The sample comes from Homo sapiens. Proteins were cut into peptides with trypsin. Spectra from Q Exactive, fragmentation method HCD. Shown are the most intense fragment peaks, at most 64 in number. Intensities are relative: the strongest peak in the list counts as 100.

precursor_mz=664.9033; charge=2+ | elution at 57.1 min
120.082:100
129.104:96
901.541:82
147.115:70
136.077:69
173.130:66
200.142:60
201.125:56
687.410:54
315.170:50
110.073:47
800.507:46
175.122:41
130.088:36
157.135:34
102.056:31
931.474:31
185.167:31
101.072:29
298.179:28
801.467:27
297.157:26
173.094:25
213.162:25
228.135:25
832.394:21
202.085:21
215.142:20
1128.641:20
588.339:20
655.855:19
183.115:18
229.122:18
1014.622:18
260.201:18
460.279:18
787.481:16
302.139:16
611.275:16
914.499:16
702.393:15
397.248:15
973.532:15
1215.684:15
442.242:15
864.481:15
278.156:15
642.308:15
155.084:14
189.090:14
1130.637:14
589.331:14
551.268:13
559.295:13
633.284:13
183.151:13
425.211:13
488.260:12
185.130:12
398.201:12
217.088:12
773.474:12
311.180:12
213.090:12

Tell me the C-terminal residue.
That is lysine (K).

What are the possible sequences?
ISNLTIVQAEIK
Probability correct: 99%

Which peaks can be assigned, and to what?
147.115 y1
260.201 y2
460.279 y4
588.339 y5
687.410 y6
800.507 y7
901.541 y8
1014.622 y9
1215.684 y11
201.125 b2
315.170 b3
129.104 y1-H2O
130.088 y1-NH3
183.115 b2-H2O
297.157 b3-H2O
173.130 a2
101.072 immonium Q
102.056 immonium E

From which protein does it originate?
Inhibitor of nuclear factor kappa-B kinase-interacting protein (IKBIP, Q70UQ0), residues 326 to 337.

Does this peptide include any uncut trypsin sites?
No.

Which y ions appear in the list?
y1, y2, y4, y5, y6, y7, y8, y9 and y11.

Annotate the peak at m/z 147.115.
The signal at m/z 147.115 corresponds to y1, namely the last residue (K), charge 1+.